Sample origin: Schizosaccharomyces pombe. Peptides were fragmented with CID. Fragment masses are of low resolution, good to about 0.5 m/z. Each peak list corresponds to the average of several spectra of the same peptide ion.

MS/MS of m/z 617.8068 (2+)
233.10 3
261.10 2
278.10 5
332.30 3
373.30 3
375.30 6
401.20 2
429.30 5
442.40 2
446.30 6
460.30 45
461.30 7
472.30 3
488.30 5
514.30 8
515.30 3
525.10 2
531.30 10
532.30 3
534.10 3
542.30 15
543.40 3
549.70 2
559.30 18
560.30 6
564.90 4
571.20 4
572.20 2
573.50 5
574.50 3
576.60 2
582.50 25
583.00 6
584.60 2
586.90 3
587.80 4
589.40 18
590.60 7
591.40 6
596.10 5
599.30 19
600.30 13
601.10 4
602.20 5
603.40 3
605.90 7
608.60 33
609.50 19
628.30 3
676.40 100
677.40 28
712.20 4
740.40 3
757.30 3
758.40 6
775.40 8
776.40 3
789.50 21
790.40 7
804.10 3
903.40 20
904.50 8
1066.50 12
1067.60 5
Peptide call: APYNISEPTSR, 99%
Modifications: none; Elemental formula: C53H83N15O19; Calculated monoisotopic mass: 1233.5990 Da; Matched intensity: 70%; Bonds covered: 7 of 10; Stretches of unproven order: P8-R11
Annotation: 332.30 (b3+), 429.30 (b4-NH3+), 446.30 (b4+), 460.30 (y4+), 461.30 (y4+ isotope), 531.30 (a5+), 542.30 (b5-NH3+), 543.40 (b5-NH3+ isotope), 559.30 (b5+), 560.30 (b5+ isotope), 582.50 (y10++), 589.40 (y5+), 590.60 (y5+ isotope), 608.60 (parent-H2O++), 628.30 (b6-H2O+), 676.40 (y6+), 677.40 (y6+ isotope), 757.30 (b7-H2O+), 758.40 (b7-NH3+), 775.40 (b7+), 776.40 (b7+ isotope), 789.50 (y7+), 790.40 (y7+ isotope), 903.40 (y8+), 904.50 (y8+ isotope), 1066.50 (y9+), 1067.60 (y9+ isotope)